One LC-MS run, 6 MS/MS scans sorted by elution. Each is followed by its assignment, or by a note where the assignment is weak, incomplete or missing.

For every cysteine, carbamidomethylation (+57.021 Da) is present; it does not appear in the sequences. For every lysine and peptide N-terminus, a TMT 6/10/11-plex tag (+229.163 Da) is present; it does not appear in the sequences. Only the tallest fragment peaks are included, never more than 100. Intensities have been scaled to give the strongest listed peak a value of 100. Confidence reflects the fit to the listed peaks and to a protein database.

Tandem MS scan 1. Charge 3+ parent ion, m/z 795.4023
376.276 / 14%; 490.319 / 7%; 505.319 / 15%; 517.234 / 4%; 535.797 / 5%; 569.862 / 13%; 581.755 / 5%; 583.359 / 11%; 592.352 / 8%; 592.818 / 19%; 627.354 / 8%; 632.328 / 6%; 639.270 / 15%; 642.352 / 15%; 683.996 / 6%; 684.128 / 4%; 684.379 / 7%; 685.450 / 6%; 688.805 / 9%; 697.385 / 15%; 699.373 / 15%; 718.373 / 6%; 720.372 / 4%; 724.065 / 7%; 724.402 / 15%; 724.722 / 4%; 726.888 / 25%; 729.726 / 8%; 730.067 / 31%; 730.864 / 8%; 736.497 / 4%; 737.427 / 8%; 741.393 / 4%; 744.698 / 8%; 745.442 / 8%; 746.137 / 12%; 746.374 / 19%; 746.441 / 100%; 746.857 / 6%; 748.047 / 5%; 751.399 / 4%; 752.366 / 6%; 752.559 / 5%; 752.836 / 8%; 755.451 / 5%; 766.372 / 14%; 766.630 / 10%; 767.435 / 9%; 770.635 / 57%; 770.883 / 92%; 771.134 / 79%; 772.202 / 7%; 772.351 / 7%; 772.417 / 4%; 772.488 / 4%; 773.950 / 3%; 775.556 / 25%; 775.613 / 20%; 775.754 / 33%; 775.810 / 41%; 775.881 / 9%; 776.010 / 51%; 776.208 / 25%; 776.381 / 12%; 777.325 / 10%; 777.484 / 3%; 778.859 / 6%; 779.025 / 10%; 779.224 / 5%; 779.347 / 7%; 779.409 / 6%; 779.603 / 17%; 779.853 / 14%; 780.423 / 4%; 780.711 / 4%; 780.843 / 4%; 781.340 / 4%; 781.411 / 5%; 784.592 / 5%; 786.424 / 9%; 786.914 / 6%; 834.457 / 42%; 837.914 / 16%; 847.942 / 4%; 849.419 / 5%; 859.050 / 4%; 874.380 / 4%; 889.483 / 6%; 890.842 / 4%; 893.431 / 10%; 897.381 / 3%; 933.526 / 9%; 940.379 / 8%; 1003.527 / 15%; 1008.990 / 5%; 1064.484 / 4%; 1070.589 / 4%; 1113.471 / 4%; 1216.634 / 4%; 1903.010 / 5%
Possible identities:
  NIYVDVHNVNIS[Phospho]DSEK	98%
Explained peaks:
| m/z | ion |
|---|---|
| 834.46 | b5 |
| 726.89 | y11-H3PO4 2+ |
| 592.82 | b8 2+ |
| 642.35 | b9 2+ |
| 505.32 | y2 |
| 1003.53 | y7-H3PO4 |
| 699.37 | b10 2+ |
| 376.28 | y1 |
| 776.38 | y11 2+ isotope |
| 775.88 | y11 2+ |
| 933.53 | b6 |
| 592.35 | y3 |
| 889.48 | y6-H3PO4 |
| 535.80 | b7 2+ |
| 874.38 | y5 |
| 1070.59 | b7 |
| 1216.63 | y9-H3PO4 |
| 847.94 | b13-H3PO4 2+ |

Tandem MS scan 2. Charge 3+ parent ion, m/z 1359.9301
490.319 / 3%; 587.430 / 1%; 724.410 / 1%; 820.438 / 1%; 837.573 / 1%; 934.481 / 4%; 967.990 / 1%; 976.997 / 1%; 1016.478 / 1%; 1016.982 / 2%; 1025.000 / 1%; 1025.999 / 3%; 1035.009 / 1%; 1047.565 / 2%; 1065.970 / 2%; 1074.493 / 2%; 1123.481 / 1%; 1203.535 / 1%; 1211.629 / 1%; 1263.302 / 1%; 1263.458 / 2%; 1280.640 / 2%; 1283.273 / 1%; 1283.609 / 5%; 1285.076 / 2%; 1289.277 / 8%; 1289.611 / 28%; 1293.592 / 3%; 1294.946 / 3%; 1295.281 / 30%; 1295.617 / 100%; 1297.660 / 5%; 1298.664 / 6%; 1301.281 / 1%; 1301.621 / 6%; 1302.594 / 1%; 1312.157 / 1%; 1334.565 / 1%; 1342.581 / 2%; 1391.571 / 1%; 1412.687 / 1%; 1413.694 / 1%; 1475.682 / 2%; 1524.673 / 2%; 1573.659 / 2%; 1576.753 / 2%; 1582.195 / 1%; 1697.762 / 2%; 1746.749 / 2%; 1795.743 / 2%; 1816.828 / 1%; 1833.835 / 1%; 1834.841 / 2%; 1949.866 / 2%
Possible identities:
  KIHVQS[Phospho]S[Phospho]EDENEDDEEYDSYINTNDNK	90%
Explained peaks:
| m/z | ion |
|---|---|
| 1298.66 | y9 isotope |
| 1297.66 | y9 |
| 934.48 | y6 |
| 490.32 | y2 |
| 1834.84 | y13 isotope |
| 1016.98 | b13-H3PO4 2+ isotope |
| 1047.57 | y7 |
| 1280.64 | y9-NH3 |
| 1413.69 | y10 isotope |
| 820.44 | y5 |
| 1412.69 | y10 |
| 1833.84 | y13 |
| 1016.48 | b13-H3PO4 2+ |
| 837.57 | b3 |
| 587.43 | b1 |

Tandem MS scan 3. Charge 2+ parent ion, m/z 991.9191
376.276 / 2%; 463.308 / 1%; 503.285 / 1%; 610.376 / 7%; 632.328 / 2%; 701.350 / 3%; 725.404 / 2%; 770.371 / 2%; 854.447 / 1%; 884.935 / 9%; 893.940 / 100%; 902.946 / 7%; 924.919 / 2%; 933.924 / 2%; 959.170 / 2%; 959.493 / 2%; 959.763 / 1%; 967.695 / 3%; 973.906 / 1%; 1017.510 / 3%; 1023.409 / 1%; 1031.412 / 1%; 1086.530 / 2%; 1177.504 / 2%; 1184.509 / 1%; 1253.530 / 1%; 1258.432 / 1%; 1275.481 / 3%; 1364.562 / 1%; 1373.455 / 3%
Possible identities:
  CIES[Phospho]S[Phospho]YEDFSK	99%
Explained peaks:
| m/z | ion |
|---|---|
| 610.38 | y3 |
| 1275.48 | b8-H3PO4 |
| 701.35 | b4-H3PO4 |
| 1017.51 | y6 |
| 1373.46 | b8 |
| 632.33 | b3 |
| 725.40 | y4 |
| 376.28 | y1 |
| 1086.53 | y7-H3PO4 |
| 854.45 | y5 |
| 1184.51 | y7 |
| 503.29 | b2 |
| 1253.53 | y8-H3PO4 |
| 463.31 | y2 |
| 1258.43 | b7 |
| 1031.41 | b6-H3PO4 |

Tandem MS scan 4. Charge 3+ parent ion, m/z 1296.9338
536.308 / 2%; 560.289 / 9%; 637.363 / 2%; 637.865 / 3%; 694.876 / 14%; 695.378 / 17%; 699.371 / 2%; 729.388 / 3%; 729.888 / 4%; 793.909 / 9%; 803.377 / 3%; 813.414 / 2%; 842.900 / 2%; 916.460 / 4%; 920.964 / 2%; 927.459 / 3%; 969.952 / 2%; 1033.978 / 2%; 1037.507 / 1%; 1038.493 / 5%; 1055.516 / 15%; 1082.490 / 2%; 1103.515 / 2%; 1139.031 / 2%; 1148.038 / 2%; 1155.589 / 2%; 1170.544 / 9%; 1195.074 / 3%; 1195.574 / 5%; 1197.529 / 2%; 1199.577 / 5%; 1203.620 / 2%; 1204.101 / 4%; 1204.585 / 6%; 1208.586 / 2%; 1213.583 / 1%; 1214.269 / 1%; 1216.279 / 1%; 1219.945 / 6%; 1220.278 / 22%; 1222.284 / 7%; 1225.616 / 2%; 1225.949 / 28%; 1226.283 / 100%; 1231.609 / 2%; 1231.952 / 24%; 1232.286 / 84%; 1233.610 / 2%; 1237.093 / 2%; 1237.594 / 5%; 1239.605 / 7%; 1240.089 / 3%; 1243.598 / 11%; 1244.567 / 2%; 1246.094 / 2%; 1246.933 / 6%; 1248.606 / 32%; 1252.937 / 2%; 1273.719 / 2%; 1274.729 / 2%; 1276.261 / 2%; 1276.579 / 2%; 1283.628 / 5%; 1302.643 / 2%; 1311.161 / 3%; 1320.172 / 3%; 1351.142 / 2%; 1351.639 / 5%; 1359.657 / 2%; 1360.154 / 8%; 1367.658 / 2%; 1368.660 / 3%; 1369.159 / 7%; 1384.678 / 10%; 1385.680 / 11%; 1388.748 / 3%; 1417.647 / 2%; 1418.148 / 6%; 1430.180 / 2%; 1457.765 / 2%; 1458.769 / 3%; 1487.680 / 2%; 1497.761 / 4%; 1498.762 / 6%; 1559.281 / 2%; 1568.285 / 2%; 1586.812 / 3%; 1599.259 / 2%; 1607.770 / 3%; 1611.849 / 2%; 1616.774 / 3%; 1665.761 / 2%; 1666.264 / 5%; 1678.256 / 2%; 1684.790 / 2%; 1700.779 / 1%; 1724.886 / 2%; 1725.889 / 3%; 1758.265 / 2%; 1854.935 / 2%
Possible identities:
  QSDNEIKDS[Phospho]EPS[Phospho]SENLLTLDQNNYCK	60%
  QSDNEIKDS[Phospho]EPSS[Phospho]ENLLTLDQNNYCK	40%
The site of the modification is ambiguous.
Explained peaks under the best match:
| m/z | ion |
|---|---|
| 695.38 | b8 2+ isotope |
| 1055.52 | y6 |
| 694.88 | b8 2+ |
| 1385.68 | y9 isotope |
| 1384.68 | y9 |
| 1170.54 | y7 |
| 560.29 | b3 |
| 793.91 | b10-H3PO4 2+ |
| 1369.16 | b20-H3PO4 2+ isotope |
| 1498.76 | y10 isotope |
| 1418.15 | b20 2+ isotope |
| 1283.63 | y8 |
| 1038.49 | y6-NH3 |
| 1497.76 | y10 |
| 729.89 | b9-H3PO4 2+ isotope |
| 916.46 | b6 |
| 803.38 | b5 |
| 1368.66 | b20-H3PO4 2+ |
| 927.46 | y5 |
| 1725.89 | y12 isotope |
| 729.39 | b9-H3PO4 2+ |
| 1586.81 | b10-H3PO4 |
| 1388.75 | b8 |
| 1458.77 | b9-H3PO4 isotope |
| 637.87 | b7 2+ isotope |
| 637.36 | b7 2+ |
| 842.90 | b10 2+ |
| 1457.77 | b9-H3PO4 |
| 1274.73 | b7 isotope |
| 1684.79 | b10 |
| 1417.65 | b20 2+ |
| 1033.98 | b14-H3PO4 2+ |
| 1724.89 | y12 |
| 699.37 | y3 |
| 1367.66 | y9-NH3 |
| 1273.72 | b7 |
| 813.41 | y4 |
| 536.31 | y2 |

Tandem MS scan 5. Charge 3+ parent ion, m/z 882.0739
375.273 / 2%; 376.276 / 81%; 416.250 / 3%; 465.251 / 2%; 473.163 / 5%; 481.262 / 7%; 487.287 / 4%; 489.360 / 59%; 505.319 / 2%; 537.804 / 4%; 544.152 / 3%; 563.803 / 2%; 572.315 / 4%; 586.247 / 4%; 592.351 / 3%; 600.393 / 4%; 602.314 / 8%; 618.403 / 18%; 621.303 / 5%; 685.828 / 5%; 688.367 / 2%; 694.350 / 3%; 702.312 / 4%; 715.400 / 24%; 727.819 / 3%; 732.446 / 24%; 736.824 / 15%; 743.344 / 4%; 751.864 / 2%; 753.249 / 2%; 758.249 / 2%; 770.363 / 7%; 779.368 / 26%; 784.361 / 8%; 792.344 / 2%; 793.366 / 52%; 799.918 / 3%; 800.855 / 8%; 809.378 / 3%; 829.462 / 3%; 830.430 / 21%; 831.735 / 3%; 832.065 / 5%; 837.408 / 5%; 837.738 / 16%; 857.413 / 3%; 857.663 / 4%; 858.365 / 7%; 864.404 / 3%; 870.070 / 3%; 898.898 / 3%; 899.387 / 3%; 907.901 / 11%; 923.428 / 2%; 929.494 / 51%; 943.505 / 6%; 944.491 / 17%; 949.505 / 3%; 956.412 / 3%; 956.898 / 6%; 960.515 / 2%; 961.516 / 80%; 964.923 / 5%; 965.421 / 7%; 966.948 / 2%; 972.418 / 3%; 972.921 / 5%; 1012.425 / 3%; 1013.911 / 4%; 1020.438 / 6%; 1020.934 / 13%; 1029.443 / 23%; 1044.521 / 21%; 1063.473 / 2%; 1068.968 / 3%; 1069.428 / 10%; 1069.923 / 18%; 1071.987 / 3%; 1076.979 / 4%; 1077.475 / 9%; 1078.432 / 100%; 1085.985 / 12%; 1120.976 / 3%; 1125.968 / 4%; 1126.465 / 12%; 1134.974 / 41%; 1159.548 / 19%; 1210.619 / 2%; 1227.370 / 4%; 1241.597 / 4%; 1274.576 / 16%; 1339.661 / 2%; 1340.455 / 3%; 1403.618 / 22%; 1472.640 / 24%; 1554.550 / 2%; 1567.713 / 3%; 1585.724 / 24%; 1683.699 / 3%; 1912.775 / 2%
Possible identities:
  WADIDVDDDES[Phospho]INDNEIK	99%
Explained peaks:
| m/z | ion |
|---|---|
| 376.28 | y1 |
| 961.52 | y6 |
| 489.36 | y2 |
| 929.49 | b6 |
| 732.45 | y4 |
| 715.40 | b4 |
| 1472.64 | b11-H3PO4 |
| 1585.72 | b12-H3PO4 |
| 1403.62 | b10 |
| 1044.52 | b7 |
| 830.43 | b5 |
| 1159.55 | b8 |
| 618.40 | y3 |
| 944.49 | y6-NH3 |
| 1274.58 | b9 |
| 907.90 | y13 2+ |
| 602.31 | b3 |
| 800.86 | y11 2+ |
| 858.37 | y12 2+ |
| 965.42 | y14 2+ |
| 481.26 | y6 2+ |
| 956.90 | y14-NH3 2+ |
| 943.51 | y6-H2O |
| 621.30 | y8 2+ |
| 473.16 | internal NDNE |
| 685.83 | y9 2+ |
| 487.29 | b2 |
| 600.39 | y3-H2O |
| 572.32 | y8-H3PO4 2+ |
| 1241.60 | y8 |
| 537.80 | y7 2+ |
| 743.34 | y10 2+ |
| 1683.70 | b12 |
| 899.39 | y13-NH3 2+ |
| 694.35 | y10-H3PO4 2+ |
| 809.38 | y12-H3PO4 2+ |
| 956.41 | y14-H2O 2+ |
| 829.46 | y5-H2O |
| 416.25 | b1 |
| 898.90 | y13-H2O 2+ |
| 751.86 | y11-H3PO4 2+ |
| 1912.78 | b14 |
| 792.34 | y11-NH3 2+ |

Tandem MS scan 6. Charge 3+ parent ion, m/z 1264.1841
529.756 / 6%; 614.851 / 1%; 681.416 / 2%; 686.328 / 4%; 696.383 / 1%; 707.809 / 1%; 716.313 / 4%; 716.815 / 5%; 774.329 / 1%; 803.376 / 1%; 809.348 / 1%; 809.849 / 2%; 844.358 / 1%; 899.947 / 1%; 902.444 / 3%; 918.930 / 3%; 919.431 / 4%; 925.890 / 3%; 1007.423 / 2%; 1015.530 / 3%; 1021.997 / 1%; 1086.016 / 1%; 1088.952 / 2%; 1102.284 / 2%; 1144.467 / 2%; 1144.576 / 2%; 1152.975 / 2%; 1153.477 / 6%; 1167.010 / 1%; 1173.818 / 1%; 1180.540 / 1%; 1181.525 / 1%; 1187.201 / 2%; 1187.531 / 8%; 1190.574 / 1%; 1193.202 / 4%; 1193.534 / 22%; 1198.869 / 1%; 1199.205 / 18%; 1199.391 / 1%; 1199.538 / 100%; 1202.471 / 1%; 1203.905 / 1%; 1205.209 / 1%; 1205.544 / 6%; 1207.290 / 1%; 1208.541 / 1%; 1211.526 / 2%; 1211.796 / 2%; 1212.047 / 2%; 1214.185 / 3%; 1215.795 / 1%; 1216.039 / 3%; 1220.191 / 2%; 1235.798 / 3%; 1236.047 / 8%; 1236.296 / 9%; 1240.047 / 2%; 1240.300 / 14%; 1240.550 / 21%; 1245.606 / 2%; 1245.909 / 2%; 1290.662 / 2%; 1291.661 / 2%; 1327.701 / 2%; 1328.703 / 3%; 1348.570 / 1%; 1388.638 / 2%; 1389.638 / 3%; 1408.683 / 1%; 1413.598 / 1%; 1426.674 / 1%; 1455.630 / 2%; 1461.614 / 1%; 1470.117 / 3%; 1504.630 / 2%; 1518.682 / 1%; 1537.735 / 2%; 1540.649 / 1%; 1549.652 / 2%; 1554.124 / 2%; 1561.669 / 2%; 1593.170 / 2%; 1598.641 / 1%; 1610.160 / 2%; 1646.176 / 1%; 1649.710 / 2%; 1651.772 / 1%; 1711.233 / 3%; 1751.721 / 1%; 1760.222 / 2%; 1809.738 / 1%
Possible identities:
  SLSS[Phospho]TFNNIDEYYYS[Phospho]ADEEDTRDNSFYR	30%
  S[Phospho]LSSTFNNIDEYYYS[Phospho]ADEEDTRDNSFYR	30%
  SLS[Phospho]STFNNIDEYYYS[Phospho]ADEEDTRDNSFYR	20%
The site of the modification is ambiguous.
Explained peaks under the best match:
| m/z | ion |
|---|---|
| 529.76 | y8 2+ |
| 716.82 | y11 2+ isotope |
| 716.31 | y11 2+ |
| 686.33 | y5 |
| 1389.64 | b10 isotope |
| 1388.64 | b10 |
| 1291.66 | b10-H3PO4 isotope |
| 1152.98 | y18-H3PO4 2+ |
| 1610.16 | b24 2+ |
| 809.85 | y13 2+ isotope |
| 1290.66 | b10-H3PO4 |
| 1554.12 | y24 2+ |
| 809.35 | y13 2+ |
| 1413.60 | y11-H2O |
| 707.81 | y11-NH3 2+ |

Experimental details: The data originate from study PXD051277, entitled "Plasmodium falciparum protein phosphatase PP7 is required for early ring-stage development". The sample derives from Plasmodium falciparum 3D7. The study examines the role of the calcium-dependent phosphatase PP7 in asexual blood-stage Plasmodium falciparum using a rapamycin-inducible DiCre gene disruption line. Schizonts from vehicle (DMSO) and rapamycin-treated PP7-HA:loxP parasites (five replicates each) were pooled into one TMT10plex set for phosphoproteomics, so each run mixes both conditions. Sample conditions: strain: 3D7 DiCre PP7-HA:loxP; material: schizonts (saponin-lysed parasite pellet); medium: RPMI 1640 with Albumax II in human erythrocytes; extract: SMOAC phosphopeptide enrichment, basic reversed-phase fractionation; tmt channels: vehicle (DMSO) vs rapamycin-induced PP7 disruption, 5 each; fraction: fraction 4. Digestion enzyme: trypsin. Recorded with CID fragmentation (instrument: Orbitrap Eclipse).